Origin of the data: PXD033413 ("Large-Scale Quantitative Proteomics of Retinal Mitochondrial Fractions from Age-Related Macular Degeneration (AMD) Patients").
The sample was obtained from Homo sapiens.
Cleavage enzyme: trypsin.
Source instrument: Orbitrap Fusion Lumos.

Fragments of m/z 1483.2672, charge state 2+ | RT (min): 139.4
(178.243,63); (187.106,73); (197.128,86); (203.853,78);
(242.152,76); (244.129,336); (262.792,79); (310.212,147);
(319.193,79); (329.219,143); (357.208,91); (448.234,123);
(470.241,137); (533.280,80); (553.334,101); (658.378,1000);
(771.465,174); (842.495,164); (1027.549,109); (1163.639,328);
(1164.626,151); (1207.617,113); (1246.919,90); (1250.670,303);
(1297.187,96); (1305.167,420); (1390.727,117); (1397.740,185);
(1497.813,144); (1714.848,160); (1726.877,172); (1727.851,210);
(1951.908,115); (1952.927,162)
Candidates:
1. SVGIPVLC[Carbamidomethyl]LNSVDDVFSPSHAIPIETAK | fairly confident
PTMs: carbamidomethylation on C8
Molecular formula: C132H213N33O42S
Share of listed intensity explained: 69%
Source protein: Phospholipase ABHD3 (ABHD3, Q8WU67)
Position in protein: 333-360
Taxon: Homo sapiens
Residues whose order the peaks leave open: S1-V2, P5-V6, L7-V12, D13-V15, P18-H20, P23-I24, T26-K28
Fragment assignments: 187.11 = b2+, 197.13 = int. PV, 244.13 = b3+, 310.21 = int. IPV, 319.19 = y3+, 329.22 = a4+, 357.21 = b4+, 448.23 = y4+, 470.24 = int. PVLC[Carbamidomethyl], 553.33 = b6+, 658.38 = y6+, 771.47 = y7+, 842.50 = y8+, 1163.64 = y11+, 1250.67 = y12+, 1305.17 = y24++, 1397.74 = y13+, 1726.88 = y16+